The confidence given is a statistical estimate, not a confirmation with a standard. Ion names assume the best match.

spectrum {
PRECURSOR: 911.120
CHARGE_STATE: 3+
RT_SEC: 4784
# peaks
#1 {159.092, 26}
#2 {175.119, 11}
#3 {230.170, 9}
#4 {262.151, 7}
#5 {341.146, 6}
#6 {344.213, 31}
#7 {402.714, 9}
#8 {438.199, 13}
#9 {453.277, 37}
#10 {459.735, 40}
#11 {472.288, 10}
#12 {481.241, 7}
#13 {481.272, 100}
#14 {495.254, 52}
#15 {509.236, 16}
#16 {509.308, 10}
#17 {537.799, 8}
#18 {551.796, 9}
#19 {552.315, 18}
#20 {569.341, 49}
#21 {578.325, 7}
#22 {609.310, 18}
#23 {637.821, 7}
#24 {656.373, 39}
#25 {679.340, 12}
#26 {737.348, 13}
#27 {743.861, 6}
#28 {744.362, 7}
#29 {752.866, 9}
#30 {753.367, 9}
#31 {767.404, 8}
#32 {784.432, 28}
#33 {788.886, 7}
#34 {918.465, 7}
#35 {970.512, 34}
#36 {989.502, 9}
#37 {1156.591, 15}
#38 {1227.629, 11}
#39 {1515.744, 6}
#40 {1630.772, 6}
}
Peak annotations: immonium W (159.092); y1 (175.119); tag ion (230.170); y2 (262.151); PEN internal (341.146); b1 (344.213); b5 2+ (402.714); PPEN internal (438.199); a2 (453.277); b6 2+ (459.735); y4 (472.288); b2 (481.272); b7 2+ (495.254); PPENA internal (509.236); b8 2+ (551.796); y5-NH3 (552.315); y5 (569.341); b3 (578.325); b9 2+ (609.310); b10 2+ (637.821); y6 (656.373); b11-H2O 2+ (679.340); b12-H2O 2+ (743.861); b12-H2O 2+ iso1 (744.362); b12 2+ (752.866); b12 2+ iso1 (753.367); y7-NH3 (767.404); y7 (784.432); b6 (918.465); y8 (970.512); b7 (989.502); y9 (1156.591); y10 (1227.629)
Interpretation: [TMT6plex]-NHPPENAIDGTEAWWQSPPLSR, probability 99%
PTMs: a TMT 6/10/11-plex tag on the N-terminus
Elemental formula: C119[13C]4H180N33[15N]O37
Monoisotopic mass: 2730.3353 Da
Intensity explained: 92%
Backbone bonds with an ion: 18 of 21
Neutral mass: 2730.338 Da

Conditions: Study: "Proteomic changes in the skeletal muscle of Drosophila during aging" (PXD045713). Source organism: Drosophila melanogaster. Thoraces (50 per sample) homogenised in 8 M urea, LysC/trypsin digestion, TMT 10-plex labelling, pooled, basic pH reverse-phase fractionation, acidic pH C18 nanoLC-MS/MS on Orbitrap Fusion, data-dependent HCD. The peptides come from proteins digested with trypsin. Fragmentation: HCD; instrument: Orbitrap Fusion.